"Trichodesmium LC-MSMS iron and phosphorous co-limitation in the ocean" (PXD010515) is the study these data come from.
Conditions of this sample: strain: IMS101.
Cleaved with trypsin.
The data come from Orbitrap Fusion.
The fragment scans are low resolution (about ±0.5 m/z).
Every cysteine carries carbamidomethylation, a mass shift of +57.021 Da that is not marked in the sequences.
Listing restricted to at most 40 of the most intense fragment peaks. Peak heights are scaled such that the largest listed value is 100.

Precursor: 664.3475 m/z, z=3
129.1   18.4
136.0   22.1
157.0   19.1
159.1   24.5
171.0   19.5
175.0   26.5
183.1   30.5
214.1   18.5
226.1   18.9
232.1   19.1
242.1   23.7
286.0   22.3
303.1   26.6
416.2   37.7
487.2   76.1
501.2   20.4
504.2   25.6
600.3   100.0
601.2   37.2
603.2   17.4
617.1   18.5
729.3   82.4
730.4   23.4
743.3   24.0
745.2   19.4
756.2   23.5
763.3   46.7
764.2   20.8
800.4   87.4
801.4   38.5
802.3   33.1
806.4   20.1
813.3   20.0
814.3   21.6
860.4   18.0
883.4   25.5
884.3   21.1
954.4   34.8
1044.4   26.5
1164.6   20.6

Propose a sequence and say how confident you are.
1. LKDNYEPIAM[Oxidation]AELAIAGR [0.99]

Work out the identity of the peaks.
m/z 600.3: y6
m/z 800.4: y8
m/z 729.3: y7
m/z 487.2: y5
m/z 763.3: b6
m/z 801.4: y8 isotope
m/z 416.2: y4
m/z 601.2: y6 isotope
m/z 303.1: y3
m/z 175.0: y1
m/z 1044.4: b9
m/z 242.1: b2
m/z 730.4: y7 isotope
m/z 286.0: y3-17
m/z 136.0: imm(Y)
m/z 764.2: b6 isotope
m/z 501.2: y10-17^2 or y10-18^2
m/z 745.2: b6-18
m/z 157.0: y1-18
m/z 232.1: y2
m/z 214.1: a2 or y2-18
m/z 617.1: b5-17
m/z 860.4: b7

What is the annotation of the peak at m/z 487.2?
m/z 487.2 is labelled y5, which refers to the last 5 residues (AIAGR), charge 1+.

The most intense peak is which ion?
The peak at m/z 600.3 is assigned to y6, which represents the last 6 residues (LAIAGR), charge 1+.

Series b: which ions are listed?
b2, b6, b7 and b9.